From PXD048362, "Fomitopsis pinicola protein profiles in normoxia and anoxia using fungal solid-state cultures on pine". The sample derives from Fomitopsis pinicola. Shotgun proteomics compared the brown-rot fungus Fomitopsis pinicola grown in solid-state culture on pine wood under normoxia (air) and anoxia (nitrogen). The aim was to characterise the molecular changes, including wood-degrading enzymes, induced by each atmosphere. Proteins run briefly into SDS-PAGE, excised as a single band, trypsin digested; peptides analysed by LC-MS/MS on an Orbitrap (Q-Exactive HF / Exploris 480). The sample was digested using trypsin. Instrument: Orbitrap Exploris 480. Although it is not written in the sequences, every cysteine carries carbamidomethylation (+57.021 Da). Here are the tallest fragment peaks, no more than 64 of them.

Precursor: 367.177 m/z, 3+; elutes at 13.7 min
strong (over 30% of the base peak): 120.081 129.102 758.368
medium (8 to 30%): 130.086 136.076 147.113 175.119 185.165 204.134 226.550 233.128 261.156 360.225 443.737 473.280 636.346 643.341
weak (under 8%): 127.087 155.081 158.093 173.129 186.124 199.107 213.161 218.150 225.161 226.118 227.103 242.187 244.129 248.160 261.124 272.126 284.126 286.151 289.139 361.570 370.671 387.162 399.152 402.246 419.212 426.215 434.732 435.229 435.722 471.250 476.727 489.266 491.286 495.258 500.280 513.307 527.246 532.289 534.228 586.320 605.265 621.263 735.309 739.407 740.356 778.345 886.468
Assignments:
  120.081 imm(F)
  129.102 y1-H2O
  130.086 y1-NH3
  136.076 imm(Y)
  147.113 y1
  218.150 y2
  387.162 internal DRD
  419.212 b3
  476.727 y8^2
  495.258 y4
  534.228 b4
  605.265 b5
ID: FDRDAYNAK
Estimated probability: 99%
Next best: none found
Modifications: none
Chemical formula: C48H70N14O16
Monoisotopic mass: 1098.5094 Da
Matched intensity: 41%
Protein match: Coatomer subunit beta' (FOMPIDRAFT_159804, S8FRH1)
Protein positions: 492-500
Residues whose order the peaks leave open: D2-R3, Y6-N7
Likely co-fragmented peptide: VLKDGPEVGGK/3 at m/z 366.88, with y2 204.134, b2 213.161, y3 261.156, y4 360.225, y5 489.266, y6 586.320, y7 643.341, y8 758.368, y9 886.468